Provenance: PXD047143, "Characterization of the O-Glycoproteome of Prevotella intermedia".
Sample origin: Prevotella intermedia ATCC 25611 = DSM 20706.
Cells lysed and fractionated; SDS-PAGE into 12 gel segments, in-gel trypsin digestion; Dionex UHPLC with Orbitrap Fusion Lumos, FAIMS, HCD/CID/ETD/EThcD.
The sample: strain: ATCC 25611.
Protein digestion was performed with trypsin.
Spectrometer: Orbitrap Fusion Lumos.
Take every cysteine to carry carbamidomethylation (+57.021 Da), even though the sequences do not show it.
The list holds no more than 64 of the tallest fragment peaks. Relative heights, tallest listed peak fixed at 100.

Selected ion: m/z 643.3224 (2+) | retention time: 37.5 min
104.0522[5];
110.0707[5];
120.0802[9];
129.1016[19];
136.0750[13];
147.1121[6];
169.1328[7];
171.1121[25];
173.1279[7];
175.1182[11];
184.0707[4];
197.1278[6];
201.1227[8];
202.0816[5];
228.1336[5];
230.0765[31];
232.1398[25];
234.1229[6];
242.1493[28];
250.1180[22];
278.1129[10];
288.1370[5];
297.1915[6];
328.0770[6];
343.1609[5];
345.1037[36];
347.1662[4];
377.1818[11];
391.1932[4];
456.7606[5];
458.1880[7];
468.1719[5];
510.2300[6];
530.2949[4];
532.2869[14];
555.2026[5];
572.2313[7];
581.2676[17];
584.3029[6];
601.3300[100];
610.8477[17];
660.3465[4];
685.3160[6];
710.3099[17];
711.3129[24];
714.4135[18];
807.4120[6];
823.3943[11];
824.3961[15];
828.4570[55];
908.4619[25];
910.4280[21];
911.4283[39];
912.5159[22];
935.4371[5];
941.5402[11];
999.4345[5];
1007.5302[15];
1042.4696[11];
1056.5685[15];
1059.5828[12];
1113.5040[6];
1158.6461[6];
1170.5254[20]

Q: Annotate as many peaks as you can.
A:
y1	175.12
a2	202.08
b2	230.08
b3-NH3	328.08
int DIN	343.16
b3	345.10
y3	391.19
b4	458.19
b5-NH3	555.20
b5	572.23
y5-NH3	584.30
y5	601.33
b6	685.32
y6	714.41
y7	828.46
y8	941.54
y9	1056.57

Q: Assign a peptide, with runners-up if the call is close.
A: NDDINIPLSER
Estimated confidence: 0.99
Close rivals: none in contention

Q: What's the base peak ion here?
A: The ion y5 accounts for m/z 601.3300: the last 5 residues (PLSER), charge 1+.